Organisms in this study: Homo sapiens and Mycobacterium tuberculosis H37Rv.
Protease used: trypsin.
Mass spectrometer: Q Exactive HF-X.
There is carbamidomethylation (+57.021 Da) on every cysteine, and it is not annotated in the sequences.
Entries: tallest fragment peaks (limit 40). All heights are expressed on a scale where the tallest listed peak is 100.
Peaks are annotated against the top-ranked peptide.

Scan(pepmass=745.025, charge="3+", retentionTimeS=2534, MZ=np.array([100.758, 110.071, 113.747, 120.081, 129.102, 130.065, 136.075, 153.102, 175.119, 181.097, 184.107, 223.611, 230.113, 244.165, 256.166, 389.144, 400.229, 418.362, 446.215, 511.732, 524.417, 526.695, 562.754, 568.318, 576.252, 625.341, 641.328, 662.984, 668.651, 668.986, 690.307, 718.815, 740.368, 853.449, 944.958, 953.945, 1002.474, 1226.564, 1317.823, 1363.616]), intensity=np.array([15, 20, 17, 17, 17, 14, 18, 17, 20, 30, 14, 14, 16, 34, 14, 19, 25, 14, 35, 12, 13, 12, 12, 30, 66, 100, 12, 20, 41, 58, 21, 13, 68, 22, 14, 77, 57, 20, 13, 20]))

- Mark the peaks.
  175.12 y1 +R | 400.23 y3 +PQ | 568.32 y5 +PA | 625.34 y6 +G | 740.37 y7 +D | 853.45 y8 +I | 1226.56 y11 +DEE | 1363.62 y12 +H | 953.95 y17²⁺ | 1002.47 y18²⁺ +P | 668.65 y18³⁺ | 230.11 b3 +AGT | 641.33 internal-PPDALF | 110.07 imm. H | 120.08 imm. F | 668.99 y18³⁺ 13C

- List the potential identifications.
  - AGTPPDALFHDEEIDGPAPQR | 99%